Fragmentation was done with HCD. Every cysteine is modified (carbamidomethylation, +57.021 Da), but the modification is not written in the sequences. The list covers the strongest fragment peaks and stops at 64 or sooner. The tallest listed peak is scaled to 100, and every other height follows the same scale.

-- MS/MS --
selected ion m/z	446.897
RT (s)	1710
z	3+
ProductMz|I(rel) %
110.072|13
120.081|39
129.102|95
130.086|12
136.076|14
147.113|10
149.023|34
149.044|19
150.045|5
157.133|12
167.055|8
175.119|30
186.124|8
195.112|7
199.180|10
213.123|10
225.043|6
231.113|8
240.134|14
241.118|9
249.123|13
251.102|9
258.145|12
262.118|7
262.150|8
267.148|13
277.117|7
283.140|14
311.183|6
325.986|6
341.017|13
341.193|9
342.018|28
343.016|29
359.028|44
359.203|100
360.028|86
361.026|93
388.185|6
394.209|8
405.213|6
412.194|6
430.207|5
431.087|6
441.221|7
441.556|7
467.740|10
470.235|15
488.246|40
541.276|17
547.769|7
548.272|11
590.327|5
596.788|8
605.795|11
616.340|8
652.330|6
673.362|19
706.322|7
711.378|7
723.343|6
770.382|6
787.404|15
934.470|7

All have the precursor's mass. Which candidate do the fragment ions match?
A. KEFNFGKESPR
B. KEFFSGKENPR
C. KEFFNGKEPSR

KEFFNGKEPSR, listed as C. Matches (b and y ions) = 12 for A, 9 for B and 15 for C.

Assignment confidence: confident
Matched peaks:
175.12 → y1
262.15 → y2
359.20 → y3
488.25 → y4
616.34 → y5
673.36 → y6
787.40 → y7
394.21 → y7²⁺
934.47 → y8
467.74 → y8²⁺
541.28 → y9²⁺
605.80 → y10²⁺
258.15 → b2
405.21 → b3
723.34 → b6
341.19 → y3-H2O
470.24 → y4-H2O
770.38 → y7-NH3
596.79 → y10-H2O²⁺
240.13 → b2-H2O
241.12 → b2-NH3
388.19 → b3-NH3
706.32 → b6-NH3
441.22 → p-NH3³⁺
120.08 → F immonium
441.56 → p-NH3³⁺ M+1